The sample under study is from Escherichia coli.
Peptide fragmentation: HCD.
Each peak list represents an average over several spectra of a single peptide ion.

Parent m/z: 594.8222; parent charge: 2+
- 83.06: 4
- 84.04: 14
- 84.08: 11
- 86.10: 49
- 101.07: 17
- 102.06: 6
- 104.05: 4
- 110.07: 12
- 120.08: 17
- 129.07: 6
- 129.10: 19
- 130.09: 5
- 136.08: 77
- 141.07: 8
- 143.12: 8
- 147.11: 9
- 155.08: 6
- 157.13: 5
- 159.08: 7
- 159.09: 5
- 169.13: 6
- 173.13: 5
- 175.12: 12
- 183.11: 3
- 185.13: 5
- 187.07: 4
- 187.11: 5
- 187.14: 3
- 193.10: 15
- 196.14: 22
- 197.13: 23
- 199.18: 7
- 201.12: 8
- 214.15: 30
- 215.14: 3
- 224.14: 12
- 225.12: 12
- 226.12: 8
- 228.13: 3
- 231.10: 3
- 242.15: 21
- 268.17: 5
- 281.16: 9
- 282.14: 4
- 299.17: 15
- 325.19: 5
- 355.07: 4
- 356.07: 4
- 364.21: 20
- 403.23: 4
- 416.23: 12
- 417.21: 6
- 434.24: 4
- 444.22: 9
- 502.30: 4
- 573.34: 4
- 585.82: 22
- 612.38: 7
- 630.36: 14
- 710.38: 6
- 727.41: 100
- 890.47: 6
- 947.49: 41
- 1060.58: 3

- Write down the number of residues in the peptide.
  Residue count: 11.

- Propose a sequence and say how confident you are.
  QLGYPGAVLRD (prob. 99%)

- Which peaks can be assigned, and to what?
  84.04	immonium Q-17
86.10	immonium L/I
101.07	a1
129.07	int GA
136.08	immonium Y
155.08	int PG
214.15	a2
224.14	b2-18
225.12	b2-17
226.12	int PGA
228.13	int GAV
242.15	b2
281.16	b3-18
282.14	b3-17
299.17	b3
325.19	int PGAV
364.21	y7(2+)
403.23	y3
444.22	b4-18
502.30	y4
573.34	y5
585.82	prec-18(2+)
630.36	y6
710.38	y7-17
727.41	y7
890.47	y8
947.49	y9
1060.58	y10

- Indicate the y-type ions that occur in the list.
  y3, y4, y5, y6, y7, y8, y9 and y10.

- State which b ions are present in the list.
  b2 and b3.